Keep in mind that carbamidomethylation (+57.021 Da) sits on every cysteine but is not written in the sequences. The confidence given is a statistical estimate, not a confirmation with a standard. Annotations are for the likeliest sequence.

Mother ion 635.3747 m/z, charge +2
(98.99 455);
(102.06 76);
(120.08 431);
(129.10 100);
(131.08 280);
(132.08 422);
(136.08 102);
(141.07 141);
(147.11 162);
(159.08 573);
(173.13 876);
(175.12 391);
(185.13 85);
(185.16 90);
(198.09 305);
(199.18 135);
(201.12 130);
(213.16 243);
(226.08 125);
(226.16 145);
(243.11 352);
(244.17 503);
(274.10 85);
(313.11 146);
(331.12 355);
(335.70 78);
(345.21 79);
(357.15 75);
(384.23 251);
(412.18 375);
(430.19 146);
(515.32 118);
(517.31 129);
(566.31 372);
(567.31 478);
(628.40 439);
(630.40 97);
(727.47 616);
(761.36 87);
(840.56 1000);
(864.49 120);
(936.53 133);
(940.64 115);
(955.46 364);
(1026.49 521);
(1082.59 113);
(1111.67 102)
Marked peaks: 147.11 (y1 +K) | 244.17 (y2 +P) | 345.21 (y3 +T) | 515.32 (y5 +IG) | 628.40 (y6 +L) | 727.47 (y7 +V) | 840.56 (y8 +I) | 1111.67 (y11 +GDV) | 159.08 (b2 +GT) | 331.12 (b4 +GD) | 430.19 (b5 +V) | 129.10 (y1-H2O) | 226.16 (y2-H2O) | 384.23 (y4-H2O) | 141.07 (b2-H2O) | 198.09 (b3-H2O) | 313.11 (b4-H2O) | 412.18 (b5-H2O) | 131.08 (a2) | 185.16 (int VI-CO) | 213.16 (int VI) | 274.10 (int TGD)
Best hit: GTGDVIVLIGTPK, probability 0.99
PTMs: none; Calculated mass: 1268.7340 Da; Precursor error: +0.7 ppm; Explained intensity: 50%; Bond coverage: 9 of 12; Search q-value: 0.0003; Observed mass: 1268.735 Da; Order not shown by the fragments: G1-T2, G3-D4, I9-G10

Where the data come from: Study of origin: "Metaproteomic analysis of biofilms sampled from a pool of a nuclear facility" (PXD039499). Sample conditions: organism: biofilm bacterial community (Sphingomonas, Caulobacter, Acidovorax); material: biofilm scraped from pool wall; setting: storage pool for radioactive materials in a nuclear facility. Protease: trypsin. Spectra were acquired on Q Exactive HF.